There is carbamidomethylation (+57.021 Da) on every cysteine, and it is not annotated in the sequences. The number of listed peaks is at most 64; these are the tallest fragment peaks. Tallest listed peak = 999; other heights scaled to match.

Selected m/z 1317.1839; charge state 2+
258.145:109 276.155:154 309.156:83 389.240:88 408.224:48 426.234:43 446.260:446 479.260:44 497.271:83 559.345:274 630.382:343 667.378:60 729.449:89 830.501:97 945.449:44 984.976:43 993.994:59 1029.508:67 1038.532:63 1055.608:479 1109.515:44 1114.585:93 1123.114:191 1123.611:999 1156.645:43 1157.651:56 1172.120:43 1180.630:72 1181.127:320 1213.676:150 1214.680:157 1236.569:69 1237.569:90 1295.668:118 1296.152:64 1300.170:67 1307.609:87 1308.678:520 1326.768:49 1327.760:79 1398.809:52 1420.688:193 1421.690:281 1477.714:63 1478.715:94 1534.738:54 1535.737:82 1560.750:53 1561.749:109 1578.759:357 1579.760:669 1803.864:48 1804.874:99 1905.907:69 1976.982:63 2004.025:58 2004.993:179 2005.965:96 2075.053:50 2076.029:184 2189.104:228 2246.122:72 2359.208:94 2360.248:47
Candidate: CLNGLRETYQALGTPGSSVAVAIQK
Match confidence: 90%
Next best: none found
Monoisotopic mass: 2632.3643 Da | Precursor mass error: -4.2 ppm | Backbone bonds with an ion: 11 of 24 | Neutral mass: 2632.353 Da
Labelled peaks: 1157.651 [y12]; 1214.680 [y13 +G]; 1327.760 [y14 +L]; 1398.809 [y15 +A]; 1123.611 [y22++]; 2360.248 [y23 +N]; 1180.630 [y23++]; 1905.907 [b18]; 2004.993 [b19 +V]; 2076.029 [b20 +A]; 1038.532 [b20++]; 2246.122 [b22 +VA]; 2359.208 [b23 +I]; 258.145 [y2-NH3]; 1114.585 [y22-H2O++]; 1172.120 [y23-NH3++]; 1560.750 [b14-NH3]; 993.994 [b19-H2O++]; 1029.508 [b20-H2O++]; 1976.982 [a19]; 1308.678 [precursor-NH3++]

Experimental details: Cleavage enzyme: trypsin. The peptide ions were fragmented by HCD; the mass spectrometer was Q Exactive.